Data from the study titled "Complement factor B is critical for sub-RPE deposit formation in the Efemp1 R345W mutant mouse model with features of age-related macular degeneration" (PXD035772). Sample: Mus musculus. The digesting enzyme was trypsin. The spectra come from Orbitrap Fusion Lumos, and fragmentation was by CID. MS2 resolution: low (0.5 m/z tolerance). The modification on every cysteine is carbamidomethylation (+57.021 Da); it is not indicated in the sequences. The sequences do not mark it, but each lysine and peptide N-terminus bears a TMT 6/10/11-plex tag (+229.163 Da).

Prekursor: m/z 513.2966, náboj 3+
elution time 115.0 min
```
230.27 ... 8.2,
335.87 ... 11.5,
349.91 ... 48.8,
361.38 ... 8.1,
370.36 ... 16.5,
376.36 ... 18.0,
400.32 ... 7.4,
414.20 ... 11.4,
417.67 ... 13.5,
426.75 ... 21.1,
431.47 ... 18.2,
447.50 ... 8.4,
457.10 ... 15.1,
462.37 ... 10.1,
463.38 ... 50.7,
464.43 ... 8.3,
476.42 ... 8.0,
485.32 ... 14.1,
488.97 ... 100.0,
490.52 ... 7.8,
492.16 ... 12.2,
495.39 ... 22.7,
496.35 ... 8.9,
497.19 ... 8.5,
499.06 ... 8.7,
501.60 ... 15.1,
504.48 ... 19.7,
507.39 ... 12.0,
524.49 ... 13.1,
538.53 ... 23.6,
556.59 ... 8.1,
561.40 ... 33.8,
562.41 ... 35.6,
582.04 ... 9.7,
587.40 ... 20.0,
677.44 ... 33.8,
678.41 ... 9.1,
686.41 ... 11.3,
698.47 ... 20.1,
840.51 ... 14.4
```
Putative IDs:
  IFAHYDVSK - 99%
Modified residues: only the fixed ones
Molecular formula: C67[13C]8H114N14[15N]2O18
Monoisotopic mass: 1536.8706 Da
Matched intensity: 61%
Cleavages seen: 7 of 8
Protein: Secretagogin (Scgn, Q91WD9)
Location: 205-213
Measured neutral mass: 1536.868 Da
Order not fixed by the main ion series: I1-F2
Fragment matches:
```
230.27 ... 8.2 [?],
335.87 ... 11.5 [?],
349.91 ... 48.8 [b4++],
361.38 ... 8.1 [?],
370.36 ... 16.5 [?],
376.36 ... 18.0 [y1+],
400.32 ... 7.4 [?],
414.20 ... 11.4 [?],
417.67 ... 13.5 [?],
426.75 ... 21.1 [?],
431.47 ... 18.2 [b5++],
447.50 ... 8.4 [?],
457.10 ... 15.1 [?],
462.37 ... 10.1 [a2+],
463.38 ... 50.7 [y2+],
464.43 ... 8.3 [y2+ isotope],
476.42 ... 8.0 [?],
485.32 ... 14.1 [?],
488.97 ... 100.0 [b6++],
490.52 ... 7.8 [b2+],
492.16 ... 12.2 [?],
495.39 ... 22.7 [?],
496.35 ... 8.9 [?],
497.19 ... 8.5 [?],
499.06 ... 8.7 [?],
501.60 ... 15.1 [?],
504.48 ... 19.7 [?],
507.39 ... 12.0 [parent-H2O+++],
524.49 ... 13.1 [?],
538.53 ... 23.6 [b7++],
556.59 ... 8.1 [?],
561.40 ... 33.8 [b3+],
562.41 ... 35.6 [y3+],
582.04 ... 9.7 [b8++],
587.40 ... 20.0 [?],
677.44 ... 33.8 [y4+],
678.41 ... 9.1 [y4+ isotope],
686.41 ... 11.3 [?],
698.47 ... 20.1 [b4+],
840.51 ... 14.4 [y5+]
```